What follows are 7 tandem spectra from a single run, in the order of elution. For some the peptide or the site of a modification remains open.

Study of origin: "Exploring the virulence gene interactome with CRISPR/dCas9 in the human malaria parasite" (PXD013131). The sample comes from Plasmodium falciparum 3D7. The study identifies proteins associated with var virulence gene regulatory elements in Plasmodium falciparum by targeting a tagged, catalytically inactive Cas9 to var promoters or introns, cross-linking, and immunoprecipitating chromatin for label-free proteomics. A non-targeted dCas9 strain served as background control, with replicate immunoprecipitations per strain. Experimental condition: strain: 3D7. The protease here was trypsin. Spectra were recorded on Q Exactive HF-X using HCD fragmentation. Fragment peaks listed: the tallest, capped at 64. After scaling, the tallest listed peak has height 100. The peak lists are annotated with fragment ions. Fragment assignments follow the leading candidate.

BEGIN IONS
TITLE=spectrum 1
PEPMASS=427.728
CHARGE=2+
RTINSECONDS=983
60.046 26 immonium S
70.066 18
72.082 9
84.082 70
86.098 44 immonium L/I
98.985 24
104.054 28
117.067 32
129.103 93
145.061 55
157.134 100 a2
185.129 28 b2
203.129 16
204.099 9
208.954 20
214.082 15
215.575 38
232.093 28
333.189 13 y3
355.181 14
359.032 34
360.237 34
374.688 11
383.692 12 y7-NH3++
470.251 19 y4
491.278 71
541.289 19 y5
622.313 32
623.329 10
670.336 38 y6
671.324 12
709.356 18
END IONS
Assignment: AIEAHASR, probability 80%; none of these, probability 20%
Probable second peptide in the scan: SGSMMGRK, charge 2, m/z 427.20; its peaks: b2 145.061, b3 232.093, y3 360.237, y4 491.278, y6 709.356

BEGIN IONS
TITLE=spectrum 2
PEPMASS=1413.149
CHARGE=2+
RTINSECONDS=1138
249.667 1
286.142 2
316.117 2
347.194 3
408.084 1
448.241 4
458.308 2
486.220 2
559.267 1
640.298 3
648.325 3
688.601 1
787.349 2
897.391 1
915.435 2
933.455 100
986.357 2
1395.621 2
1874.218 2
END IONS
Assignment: unassigned

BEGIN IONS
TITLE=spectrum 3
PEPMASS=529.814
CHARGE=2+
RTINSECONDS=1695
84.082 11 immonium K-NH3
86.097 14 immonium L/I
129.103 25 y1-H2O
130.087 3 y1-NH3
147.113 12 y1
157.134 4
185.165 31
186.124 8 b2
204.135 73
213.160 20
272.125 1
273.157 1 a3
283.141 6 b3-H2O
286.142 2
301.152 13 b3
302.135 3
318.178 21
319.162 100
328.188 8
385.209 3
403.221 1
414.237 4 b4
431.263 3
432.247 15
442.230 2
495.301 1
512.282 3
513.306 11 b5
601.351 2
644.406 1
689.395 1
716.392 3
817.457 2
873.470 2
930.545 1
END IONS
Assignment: KGDIVQASLK, probability 90%
Calculated mass: 1057.6132 Da; Taxon: Plasmodium falciparum

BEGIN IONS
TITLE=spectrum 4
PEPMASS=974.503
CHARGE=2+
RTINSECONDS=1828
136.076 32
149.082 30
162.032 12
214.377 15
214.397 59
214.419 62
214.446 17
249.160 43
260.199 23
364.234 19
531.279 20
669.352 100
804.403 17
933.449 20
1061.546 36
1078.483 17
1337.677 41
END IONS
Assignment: unknown

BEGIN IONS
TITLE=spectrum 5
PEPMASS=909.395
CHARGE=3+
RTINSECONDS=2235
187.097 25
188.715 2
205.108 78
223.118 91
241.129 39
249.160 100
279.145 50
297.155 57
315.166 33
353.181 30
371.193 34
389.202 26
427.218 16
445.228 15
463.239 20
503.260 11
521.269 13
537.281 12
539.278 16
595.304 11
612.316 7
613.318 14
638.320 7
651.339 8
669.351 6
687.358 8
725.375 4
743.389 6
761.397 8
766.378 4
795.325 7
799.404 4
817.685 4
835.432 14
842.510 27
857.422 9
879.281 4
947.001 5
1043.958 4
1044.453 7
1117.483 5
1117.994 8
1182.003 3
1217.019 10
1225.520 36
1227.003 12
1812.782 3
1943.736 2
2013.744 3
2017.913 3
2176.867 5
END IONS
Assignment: no reliable match

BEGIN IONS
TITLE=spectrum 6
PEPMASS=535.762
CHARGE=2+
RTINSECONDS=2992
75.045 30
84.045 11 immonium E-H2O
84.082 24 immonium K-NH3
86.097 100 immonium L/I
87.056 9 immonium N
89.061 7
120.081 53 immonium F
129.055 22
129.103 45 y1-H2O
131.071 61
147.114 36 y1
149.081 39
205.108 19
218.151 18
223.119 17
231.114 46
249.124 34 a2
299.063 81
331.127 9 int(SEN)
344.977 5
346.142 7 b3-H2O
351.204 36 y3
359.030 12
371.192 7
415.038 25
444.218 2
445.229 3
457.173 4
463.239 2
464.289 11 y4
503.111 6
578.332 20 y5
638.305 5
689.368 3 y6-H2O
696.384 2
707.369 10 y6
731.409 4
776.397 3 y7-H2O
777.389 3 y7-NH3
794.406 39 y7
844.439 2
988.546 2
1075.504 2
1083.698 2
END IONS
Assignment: EFSENIGFK, probability 98%
Calculated mass: 1069.5080 Da; Taxon: Plasmodium falciparum

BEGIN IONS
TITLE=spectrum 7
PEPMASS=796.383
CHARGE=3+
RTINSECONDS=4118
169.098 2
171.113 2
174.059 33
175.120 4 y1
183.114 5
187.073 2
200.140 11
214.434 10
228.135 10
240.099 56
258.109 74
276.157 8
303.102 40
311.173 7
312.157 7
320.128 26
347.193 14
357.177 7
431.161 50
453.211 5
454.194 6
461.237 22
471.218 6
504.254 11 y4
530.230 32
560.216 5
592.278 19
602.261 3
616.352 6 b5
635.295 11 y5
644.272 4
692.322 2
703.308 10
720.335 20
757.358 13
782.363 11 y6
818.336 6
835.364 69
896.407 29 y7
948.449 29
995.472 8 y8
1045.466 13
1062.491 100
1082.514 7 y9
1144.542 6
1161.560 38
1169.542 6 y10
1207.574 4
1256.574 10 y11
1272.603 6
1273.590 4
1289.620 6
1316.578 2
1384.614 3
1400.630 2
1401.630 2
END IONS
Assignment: FLQNINNTSVSSSVNFMNTNR, probability 90%
Calculated mass: 2386.1336 Da; Taxon: Plasmodium falciparum